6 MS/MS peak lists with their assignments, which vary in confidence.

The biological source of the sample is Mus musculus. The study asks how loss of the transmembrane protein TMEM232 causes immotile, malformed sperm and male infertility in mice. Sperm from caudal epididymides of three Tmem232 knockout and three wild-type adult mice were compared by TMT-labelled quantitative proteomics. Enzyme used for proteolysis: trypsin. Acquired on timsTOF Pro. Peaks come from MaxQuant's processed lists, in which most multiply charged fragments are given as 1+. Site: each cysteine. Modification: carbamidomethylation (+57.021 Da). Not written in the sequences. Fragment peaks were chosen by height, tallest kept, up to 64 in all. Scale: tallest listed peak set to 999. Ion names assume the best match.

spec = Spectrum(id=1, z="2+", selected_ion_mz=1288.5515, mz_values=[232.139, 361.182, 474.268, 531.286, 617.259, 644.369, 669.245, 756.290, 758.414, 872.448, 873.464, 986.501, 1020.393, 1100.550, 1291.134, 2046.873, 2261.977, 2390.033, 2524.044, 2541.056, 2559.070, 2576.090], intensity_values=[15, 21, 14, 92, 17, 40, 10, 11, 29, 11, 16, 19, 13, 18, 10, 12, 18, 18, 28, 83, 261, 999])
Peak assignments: -
Putative IDs: unidentified

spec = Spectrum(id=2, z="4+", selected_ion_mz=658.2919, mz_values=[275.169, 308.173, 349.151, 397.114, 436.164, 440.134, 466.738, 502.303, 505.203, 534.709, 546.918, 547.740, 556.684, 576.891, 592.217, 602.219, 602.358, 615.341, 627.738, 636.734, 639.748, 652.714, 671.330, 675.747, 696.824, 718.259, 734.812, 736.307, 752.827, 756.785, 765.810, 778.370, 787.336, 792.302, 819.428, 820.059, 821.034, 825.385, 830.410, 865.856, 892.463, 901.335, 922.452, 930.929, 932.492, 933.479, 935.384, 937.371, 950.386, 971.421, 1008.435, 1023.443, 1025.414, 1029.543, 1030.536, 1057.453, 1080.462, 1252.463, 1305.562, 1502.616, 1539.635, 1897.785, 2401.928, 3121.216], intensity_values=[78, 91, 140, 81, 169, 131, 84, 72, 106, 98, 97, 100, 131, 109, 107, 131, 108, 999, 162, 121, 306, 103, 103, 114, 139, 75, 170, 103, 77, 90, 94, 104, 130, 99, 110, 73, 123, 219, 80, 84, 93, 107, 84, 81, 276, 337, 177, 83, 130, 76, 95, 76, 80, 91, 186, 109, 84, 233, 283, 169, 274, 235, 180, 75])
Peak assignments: -
Putative IDs: no reliable match

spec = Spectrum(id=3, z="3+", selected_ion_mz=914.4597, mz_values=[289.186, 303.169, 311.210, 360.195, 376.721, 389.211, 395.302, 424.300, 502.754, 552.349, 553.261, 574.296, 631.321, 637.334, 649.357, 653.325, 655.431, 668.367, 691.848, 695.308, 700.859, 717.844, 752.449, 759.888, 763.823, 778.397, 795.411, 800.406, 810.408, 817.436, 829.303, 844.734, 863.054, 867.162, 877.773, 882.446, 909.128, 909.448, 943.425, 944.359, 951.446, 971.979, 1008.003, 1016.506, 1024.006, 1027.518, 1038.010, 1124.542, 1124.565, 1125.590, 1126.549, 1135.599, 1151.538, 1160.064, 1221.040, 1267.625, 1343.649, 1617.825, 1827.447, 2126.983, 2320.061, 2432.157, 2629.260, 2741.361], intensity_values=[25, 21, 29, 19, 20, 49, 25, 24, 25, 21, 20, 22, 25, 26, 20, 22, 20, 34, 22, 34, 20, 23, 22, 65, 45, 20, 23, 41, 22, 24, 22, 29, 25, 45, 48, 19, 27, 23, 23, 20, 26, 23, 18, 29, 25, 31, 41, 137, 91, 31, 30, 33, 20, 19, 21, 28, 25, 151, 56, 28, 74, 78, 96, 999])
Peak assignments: -
Putative IDs: unassigned

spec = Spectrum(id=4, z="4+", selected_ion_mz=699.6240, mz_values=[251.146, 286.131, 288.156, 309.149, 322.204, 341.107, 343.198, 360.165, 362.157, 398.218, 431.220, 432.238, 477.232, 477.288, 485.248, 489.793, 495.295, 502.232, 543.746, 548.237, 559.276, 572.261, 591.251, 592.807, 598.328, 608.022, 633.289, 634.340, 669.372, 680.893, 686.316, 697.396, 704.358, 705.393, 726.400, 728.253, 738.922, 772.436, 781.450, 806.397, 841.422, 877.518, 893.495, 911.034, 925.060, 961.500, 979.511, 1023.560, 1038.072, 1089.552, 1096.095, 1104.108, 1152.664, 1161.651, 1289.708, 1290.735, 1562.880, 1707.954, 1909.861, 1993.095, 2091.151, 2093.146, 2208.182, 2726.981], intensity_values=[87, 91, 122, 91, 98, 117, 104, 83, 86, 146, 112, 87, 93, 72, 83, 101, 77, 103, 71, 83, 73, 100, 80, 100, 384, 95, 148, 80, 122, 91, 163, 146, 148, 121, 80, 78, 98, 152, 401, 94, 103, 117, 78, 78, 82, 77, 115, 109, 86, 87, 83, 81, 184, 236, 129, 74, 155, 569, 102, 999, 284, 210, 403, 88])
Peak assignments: -
Putative IDs: no peptide assigned

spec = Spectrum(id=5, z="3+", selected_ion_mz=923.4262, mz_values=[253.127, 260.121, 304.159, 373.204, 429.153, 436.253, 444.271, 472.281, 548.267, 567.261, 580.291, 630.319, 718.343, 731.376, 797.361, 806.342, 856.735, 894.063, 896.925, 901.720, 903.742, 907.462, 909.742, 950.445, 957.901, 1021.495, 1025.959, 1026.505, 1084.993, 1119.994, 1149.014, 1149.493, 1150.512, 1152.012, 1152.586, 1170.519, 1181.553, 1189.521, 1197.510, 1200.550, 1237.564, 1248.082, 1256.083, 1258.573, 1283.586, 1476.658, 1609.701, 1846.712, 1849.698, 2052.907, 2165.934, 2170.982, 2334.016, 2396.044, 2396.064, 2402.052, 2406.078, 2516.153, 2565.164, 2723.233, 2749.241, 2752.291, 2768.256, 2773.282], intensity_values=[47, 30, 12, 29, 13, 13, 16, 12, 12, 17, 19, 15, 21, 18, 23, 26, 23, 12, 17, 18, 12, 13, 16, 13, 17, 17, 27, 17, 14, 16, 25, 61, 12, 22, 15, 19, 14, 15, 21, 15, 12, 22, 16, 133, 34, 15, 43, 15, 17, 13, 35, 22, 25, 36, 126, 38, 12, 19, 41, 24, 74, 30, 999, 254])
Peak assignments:
- 2396.04: b19
- 1237.56: y20-NH3++
- 1189.52: b19-H2O++
Putative IDs:
1. FENQTCFPLPDSRFDAYCFKPK via the M+1 peak - unlikely
2. ESVVQM[Oxidation]GVVMSEEEVFELVPDDER - unlikely
3. ESVVQMGVVM[Oxidation]SEEEVFELVPDDER - unlikely

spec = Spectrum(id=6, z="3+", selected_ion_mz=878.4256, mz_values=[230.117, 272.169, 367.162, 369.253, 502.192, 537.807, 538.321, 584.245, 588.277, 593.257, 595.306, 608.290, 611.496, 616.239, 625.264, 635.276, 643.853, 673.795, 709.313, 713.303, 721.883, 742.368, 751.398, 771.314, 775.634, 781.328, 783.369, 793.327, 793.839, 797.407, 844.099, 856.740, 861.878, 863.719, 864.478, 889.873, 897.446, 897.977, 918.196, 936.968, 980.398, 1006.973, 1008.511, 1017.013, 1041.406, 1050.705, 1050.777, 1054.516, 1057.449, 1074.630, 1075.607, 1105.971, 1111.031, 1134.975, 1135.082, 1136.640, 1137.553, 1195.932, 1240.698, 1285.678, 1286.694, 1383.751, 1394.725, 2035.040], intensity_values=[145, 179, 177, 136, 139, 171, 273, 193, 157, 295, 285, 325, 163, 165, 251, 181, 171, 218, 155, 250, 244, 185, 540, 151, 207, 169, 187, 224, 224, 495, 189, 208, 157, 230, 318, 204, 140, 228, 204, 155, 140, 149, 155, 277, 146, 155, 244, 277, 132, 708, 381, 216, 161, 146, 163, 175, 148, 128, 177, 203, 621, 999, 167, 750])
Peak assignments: -
Putative IDs: unknown